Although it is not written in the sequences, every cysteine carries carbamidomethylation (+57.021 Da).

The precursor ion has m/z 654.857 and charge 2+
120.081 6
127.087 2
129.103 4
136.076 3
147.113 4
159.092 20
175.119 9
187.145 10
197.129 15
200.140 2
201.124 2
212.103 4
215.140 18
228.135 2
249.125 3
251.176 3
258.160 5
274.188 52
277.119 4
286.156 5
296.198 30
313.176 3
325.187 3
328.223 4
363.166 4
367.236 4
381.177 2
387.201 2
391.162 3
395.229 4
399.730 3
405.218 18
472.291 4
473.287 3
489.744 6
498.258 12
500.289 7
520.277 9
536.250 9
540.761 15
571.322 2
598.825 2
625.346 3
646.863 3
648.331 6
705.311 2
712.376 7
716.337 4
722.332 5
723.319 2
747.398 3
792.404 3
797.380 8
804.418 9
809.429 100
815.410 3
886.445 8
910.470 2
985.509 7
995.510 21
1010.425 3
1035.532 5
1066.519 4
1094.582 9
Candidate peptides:
1. ITVWPSHVDVR (0.99)
Elemental formula: C60H93N17O16
Monoisotopic mass: 1307.6986 Da
Intensity explained: 70%
Protein match: Lys-63-specific deubiquitinase BRCC36 (BRCC3, P46736)
Residues: 127-137
Precursor neutral mass: 1307.699 Da
Order not fixed by the main ion series: I1-T2, H7-D9
Peak identities:
175.119  y1
274.188  y2
625.346  y5
313.176  y5^2+
712.376  y6
809.429  y7
405.218  y7^2+
995.510  y8
498.258  y8^2+
1094.582  y9
215.140  b2
500.289  b4
1035.532  b9
792.404  y7-NH3
489.744  y8-NH3^2+
197.129  b2-H2O
296.198  b3-H2O
187.145  a2
472.291  a4
201.124  int TV
258.160  int VW-CO
286.156  int VW
536.250  int PSHVD
159.092  Imm-W

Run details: Biological source: Homo sapiens. Precursor fragmentation: HCD.